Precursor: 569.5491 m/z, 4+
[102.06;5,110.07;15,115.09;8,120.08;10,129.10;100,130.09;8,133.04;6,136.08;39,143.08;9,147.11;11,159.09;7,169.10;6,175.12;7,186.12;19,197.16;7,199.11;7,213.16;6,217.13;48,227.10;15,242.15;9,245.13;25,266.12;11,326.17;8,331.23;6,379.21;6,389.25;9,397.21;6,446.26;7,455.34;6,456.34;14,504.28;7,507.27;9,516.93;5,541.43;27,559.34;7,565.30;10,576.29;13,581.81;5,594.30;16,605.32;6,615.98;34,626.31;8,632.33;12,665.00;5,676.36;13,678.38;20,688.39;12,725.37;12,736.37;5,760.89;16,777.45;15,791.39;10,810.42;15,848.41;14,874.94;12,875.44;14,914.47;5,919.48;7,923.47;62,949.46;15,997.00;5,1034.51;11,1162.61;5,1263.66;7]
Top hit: GKPFPEVAWTKDKDATDLTR [99%]
Formula: C102H159N27O32 | Precursor error: +1.3 ppm | Explained intensity: 39% | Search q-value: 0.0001 | Organism: Homo sapiens | Observed mass: 2274.167 Da | Residues whose order the peaks leave open: G1-K2, L18-T19
Peak assignments:
y16^2	923.47
y16^3	615.98
b2	186.12
y13^2	760.89
y14^2	810.42
y15^2 isotope	875.44
y6	676.36
y12^2	725.37
y11^2	632.33
y15^2	874.94
y9	1034.51
imm. F	120.08
y7	791.39
y3	389.25
internal PEV	326.17
y11	1263.66
imm. W	159.09
y1	175.12
y4	504.28
y8	919.48
internal PEVA	397.21
b2-NH3	169.10
y5	605.32
y10	1162.61
y17^3	665.00
y16-H2O^2	914.47
y10^2	581.81
imm. E	102.06
y17^2	997.00
Further peaks fit a co-eluting peptide: HQIQSYTC(+57.02)EIDALK/3 at m/z 569.28, with y1 147.11, b2 266.12, y3 331.23, b3 379.21, y4 446.26, b4 507.27, y5 559.34, b5 594.30, y6 688.39, y7 848.41, y8 949.46

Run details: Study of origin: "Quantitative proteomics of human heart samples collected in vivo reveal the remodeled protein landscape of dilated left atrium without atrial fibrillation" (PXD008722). Organism of origin: Homo sapiens. The sample: material: right atrium biopsy; clinical group: mitral valve regurgitation; fraction: 7. Proteins were digested with trypsin. Peptides were fragmented with HCD and the spectra were recorded on Q Exactive.